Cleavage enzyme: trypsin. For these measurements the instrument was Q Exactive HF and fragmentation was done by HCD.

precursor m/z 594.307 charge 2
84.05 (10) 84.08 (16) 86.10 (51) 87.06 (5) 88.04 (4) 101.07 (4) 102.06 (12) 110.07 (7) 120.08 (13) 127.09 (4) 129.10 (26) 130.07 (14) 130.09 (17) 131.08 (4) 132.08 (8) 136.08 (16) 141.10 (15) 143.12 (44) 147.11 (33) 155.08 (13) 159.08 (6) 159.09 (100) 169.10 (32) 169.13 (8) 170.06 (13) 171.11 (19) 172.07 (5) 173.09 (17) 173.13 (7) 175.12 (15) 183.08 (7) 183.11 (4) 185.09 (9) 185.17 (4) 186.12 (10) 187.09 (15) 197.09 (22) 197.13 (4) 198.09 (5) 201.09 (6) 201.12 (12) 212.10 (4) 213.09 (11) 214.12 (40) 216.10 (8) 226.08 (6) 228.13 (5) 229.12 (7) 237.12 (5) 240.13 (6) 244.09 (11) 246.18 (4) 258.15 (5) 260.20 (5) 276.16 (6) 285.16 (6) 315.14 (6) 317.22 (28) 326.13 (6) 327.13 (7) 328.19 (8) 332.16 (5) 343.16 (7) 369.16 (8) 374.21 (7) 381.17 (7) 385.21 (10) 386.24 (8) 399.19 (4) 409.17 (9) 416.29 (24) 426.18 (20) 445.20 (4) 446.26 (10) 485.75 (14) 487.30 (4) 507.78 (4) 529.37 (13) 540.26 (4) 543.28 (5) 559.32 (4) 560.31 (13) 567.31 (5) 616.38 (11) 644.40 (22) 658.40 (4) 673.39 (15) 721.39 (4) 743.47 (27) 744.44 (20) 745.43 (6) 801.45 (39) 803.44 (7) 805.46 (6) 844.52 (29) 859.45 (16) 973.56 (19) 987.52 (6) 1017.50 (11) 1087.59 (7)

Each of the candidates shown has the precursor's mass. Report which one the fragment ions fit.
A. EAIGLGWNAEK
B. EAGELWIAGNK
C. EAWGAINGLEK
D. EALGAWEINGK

Answer C: EAWGAINGLEK.

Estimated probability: 99%
What each peak is:
imm(E-H2O): 84.05
imm(K-NH3): 84.08
imm(L/I): 86.10
imm(N): 87.06
a1: 102.06
y1-H2O: 129.10
y1-NH3: 130.09
y1: 147.11
imm(W): 159.09
a2: 173.09
b2-H2O: 183.08
b2: 201.09
y2-H2O: 258.15
y2: 276.16
internal ING: 285.16
internal AWG: 315.14
y6-H2O^2: 328.19
b3-H2O: 369.16
b4-H2O: 426.18
y4: 446.26
y9-NH3^2: 485.75
y5-NH3: 543.28
y5: 560.31
y6: 673.39
y8: 801.45
y9: 987.52
Apparently also in the isolation window: VNETVDIVGIK, 2+, precursor 593.84. Ions: b2 214.12, y2 260.20, y3 317.22, b3 343.16, y4 416.29, y5 529.37, y6 644.40, y7 743.47, y8 844.52, y9 973.56, y10 1087.59